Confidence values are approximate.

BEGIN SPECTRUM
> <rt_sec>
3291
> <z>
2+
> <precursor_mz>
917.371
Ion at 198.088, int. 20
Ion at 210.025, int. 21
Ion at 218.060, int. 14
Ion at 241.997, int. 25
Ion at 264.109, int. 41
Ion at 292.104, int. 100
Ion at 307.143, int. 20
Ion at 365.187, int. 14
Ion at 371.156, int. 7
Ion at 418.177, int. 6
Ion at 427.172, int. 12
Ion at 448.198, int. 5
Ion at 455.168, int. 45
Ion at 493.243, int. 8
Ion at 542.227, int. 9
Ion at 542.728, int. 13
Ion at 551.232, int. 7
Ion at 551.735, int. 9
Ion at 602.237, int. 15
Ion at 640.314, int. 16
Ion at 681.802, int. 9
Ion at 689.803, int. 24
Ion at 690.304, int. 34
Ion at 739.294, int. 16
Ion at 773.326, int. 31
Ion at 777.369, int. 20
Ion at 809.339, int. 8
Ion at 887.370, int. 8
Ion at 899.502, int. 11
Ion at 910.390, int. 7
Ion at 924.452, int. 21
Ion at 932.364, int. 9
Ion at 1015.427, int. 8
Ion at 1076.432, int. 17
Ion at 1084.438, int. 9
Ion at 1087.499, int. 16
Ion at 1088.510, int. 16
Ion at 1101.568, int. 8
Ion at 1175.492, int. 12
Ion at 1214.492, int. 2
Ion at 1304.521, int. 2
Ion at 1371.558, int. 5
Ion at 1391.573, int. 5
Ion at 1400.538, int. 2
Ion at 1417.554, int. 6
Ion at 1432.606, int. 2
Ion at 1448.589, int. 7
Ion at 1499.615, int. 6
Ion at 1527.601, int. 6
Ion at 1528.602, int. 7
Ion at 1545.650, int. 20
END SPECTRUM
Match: not identified
Precursor neutral mass: 1832.727 Da

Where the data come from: Organism of origin: Salmo salar. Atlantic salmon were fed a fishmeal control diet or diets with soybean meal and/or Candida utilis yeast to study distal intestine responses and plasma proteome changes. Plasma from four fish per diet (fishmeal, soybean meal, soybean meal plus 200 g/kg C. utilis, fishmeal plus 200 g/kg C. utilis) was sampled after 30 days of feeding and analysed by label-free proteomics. Conditions of this sample: material: blood plasma. The proteins had been digested by trypsin. Instrument of acquisition: Q Exactive.